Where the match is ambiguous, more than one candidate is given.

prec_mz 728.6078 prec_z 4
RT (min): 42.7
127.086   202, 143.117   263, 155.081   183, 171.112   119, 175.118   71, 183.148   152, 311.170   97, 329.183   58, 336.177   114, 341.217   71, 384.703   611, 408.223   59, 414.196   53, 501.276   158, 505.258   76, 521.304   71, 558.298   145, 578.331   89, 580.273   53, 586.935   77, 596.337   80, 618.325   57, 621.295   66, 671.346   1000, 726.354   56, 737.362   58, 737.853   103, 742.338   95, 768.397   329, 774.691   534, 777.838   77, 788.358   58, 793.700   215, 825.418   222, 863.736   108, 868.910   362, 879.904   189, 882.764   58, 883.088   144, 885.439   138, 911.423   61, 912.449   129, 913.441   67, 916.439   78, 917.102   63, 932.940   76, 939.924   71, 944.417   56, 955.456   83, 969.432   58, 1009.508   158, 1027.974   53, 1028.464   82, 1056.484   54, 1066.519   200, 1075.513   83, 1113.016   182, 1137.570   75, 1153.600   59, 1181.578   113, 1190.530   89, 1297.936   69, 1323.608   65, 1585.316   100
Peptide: GLTGPIGP[Oxidation]P[Oxidation]GPAGAP[Oxidation]GDKGEAGPSGPP[Oxidation]GPTGAR
Confidence in the match: speculative, 35%
Alternatives: GLTGPIGPP[Oxidation]GP[Oxidation]AGAP[Oxidation]GDKGEAGPSGPP[Oxidation]GPTGAR (speculative, 35%); none of these (speculative, 30%)
Same sequence; the site is what is uncertain.
Neutral mass: 2910.402 Da
Fragment ions for the leading candidate:
- y1, 175.118
- y5, 501.276
- y6, 558.298
- y7, 671.346
- y7++, 336.177
- y8, 768.397
- y8++, 384.703
- y9, 825.418
- y10, 912.449
- y11, 1009.508
- y11++, 505.258
- y12, 1066.519
- y13, 1137.570
- y16++, 726.354
- y19++, 868.910
- y21++, 932.940
- b2, 171.112
- b4, 329.183
- b7, 596.337
- b4-H2O, 311.170
- b5-H2O, 408.223
- b6-H2O, 521.304
- b7-H2O, 578.331
- a2, 143.117
- int GP-CO, 127.086
- int GP, 155.081
- int P[Oxidation]GDK, 414.196

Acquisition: The proteins underwent trypsin digestion. Tandem mass spectra were obtained on LTQ Orbitrap Velos.